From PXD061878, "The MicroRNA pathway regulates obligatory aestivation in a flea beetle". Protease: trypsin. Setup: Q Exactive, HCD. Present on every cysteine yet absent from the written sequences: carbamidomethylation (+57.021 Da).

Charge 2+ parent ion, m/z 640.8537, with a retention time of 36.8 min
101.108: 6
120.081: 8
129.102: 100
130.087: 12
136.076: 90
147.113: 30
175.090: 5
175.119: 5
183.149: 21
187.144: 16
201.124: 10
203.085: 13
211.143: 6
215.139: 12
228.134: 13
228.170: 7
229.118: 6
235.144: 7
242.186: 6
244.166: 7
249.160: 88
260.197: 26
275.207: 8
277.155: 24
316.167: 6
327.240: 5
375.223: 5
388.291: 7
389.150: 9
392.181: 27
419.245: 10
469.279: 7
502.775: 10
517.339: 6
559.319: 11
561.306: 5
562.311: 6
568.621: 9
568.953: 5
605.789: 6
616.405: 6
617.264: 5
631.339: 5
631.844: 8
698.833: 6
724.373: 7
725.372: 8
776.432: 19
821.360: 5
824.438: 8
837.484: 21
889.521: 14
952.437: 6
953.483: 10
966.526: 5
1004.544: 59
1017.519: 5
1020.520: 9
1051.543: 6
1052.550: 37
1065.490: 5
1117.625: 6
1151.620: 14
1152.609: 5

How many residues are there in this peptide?
The peptide has 10 residues.

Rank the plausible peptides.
{"YLDLCVELKK": 0.90}

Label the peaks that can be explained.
{"immonium K": 101.108, "y1-H2O": 129.102, "y1-NH3": 130.087, "immonium Y": 136.076, "y1": 147.113, "LD-CO internal": 201.124, "LD internal": 229.118, "LK internal": 242.186, "a2": 249.160, "y2": 275.207, "b2": 277.155, "y3": 388.291, "DLC internal": 389.150, "b3": 392.181, "y8^2+": 502.775, "y4": 517.339, "y9^2+": 559.319, "y5": 616.405, "precursor-H2O^2+": 631.844, "y6": 776.432, "y7": 889.521, "y8": 1004.544, "y9": 1117.625}
Probably mixed in: KVVEVYWDLK, charge 2, m/z 639.86; its peaks: b2 228.170, y2 260.197, b3 327.240, y3 375.223, y4 561.306, y8 1051.543